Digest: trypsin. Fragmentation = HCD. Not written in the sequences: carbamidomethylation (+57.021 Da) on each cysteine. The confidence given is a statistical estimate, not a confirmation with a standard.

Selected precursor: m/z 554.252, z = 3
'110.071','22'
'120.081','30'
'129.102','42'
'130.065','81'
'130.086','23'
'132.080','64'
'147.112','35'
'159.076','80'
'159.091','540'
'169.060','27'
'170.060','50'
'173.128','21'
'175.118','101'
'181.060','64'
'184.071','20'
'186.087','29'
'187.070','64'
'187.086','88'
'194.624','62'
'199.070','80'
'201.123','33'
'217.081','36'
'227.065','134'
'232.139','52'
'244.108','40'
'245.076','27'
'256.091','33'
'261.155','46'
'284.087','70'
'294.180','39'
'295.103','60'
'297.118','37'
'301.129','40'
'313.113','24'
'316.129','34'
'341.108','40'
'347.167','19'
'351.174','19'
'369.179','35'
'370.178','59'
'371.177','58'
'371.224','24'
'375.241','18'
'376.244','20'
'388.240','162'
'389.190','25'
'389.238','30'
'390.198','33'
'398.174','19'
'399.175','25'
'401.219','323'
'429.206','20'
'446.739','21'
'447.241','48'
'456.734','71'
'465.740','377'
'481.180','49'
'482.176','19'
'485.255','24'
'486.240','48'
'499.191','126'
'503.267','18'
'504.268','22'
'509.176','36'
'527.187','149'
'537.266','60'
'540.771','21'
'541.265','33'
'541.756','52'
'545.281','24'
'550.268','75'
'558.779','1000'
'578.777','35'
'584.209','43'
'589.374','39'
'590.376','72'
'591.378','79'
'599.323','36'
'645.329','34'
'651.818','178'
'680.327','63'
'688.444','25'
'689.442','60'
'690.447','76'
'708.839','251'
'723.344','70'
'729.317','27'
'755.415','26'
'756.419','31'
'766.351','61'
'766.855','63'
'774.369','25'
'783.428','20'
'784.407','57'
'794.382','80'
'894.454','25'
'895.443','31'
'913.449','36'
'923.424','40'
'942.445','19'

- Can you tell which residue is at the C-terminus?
  Arginine, symbol R.

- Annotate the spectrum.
  y(1)+ 175.12
y(3)+ 388.24
y(3)++ 194.62
y(4)+ 503.27
y(7)++ 401.22
y(8)++ 465.74
y(9)++ 558.78
y(10)++ 651.82
y(11)++ 680.33
y(12)++ 708.84
y(13)++ 766.35
b(2)+ 245.08
y(4)-H2O+ 485.26
y(4)-NH3+ 486.24
y(5)-NH3+ 599.32
y(7)-NH3+ 784.41
y(8)-NH3+ 913.45
y(8)-H2O++ 456.73
y(9)-NH3++ 550.27
b(2)-H2O+ 227.07
b(3)-H2O+ 284.09
b(4)-H2O+ 341.11
b(5)-H2O+ 527.19
a(2)+ 217.08
internal-EG-CO 159.08
internal-EG-H2O 169.06
internal-GQ 186.09
internal-EG 187.07
internal-GW 244.11
internal-GGW 301.13
internal-WE 316.13
imm(W) 159.09
y(13)++ 13C 766.86

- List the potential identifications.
  EDGGWWEGQIN(deam)GRR
ID confidence: high, 99%

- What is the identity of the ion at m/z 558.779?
  The signal at m/z 558.779 corresponds to y(9)++, namely the last 9 residues (WEGQINGRR), charge 2+.

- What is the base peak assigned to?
  The peak at m/z 558.779 is y(9)++: the last 9 residues (WEGQINGRR), charge 2+.

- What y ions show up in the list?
  y1, y3, y4, y7, y8, y9, y10, y11, y12 and y13.

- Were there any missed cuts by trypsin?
  The chain stayed uncut after R13, which makes 1.